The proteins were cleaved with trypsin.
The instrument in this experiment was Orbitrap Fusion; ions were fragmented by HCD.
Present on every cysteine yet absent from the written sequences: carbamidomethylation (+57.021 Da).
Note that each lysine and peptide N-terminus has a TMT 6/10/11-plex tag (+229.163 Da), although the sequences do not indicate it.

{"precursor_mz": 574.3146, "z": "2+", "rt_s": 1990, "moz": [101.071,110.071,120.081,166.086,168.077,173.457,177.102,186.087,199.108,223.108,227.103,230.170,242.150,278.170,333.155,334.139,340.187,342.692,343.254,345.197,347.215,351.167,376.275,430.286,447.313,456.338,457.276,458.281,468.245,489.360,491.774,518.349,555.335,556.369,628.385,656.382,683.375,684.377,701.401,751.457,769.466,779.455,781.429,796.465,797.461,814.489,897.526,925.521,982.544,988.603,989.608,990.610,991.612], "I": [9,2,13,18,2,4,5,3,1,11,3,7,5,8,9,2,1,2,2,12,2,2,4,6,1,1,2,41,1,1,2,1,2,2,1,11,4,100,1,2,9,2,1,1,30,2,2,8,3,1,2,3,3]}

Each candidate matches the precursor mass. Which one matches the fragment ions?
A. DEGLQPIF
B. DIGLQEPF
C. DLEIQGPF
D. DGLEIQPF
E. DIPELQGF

The answer is E. Tally of matched b and y ions: 3 for A, 5 for B, 4 for C, 3 for D and 10 for E.

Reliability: very high
Peak labels: 101.071 imm(Q) | 120.081 imm(F) | 166.086 y1 | 186.087 int(QG) | 199.108 int(PE-CO) | 223.108 y2 | 227.103 int(PE) | 230.170 cleaved tag | 242.150 int(LQ) | 333.155 y3-H2O | 334.139 y3-NH3 | 340.187 int(IPE) | 345.197 b1 | 351.167 y3 | 430.286 a2 | 458.281 b2 | 468.245 int(PELQ) | 555.335 b3 | 656.382 a4 | 684.377 b4 | 769.466 a5 | 779.455 b5-H2O | 797.461 b5 | 897.526 a6 | 925.521 b6 | 982.544 b7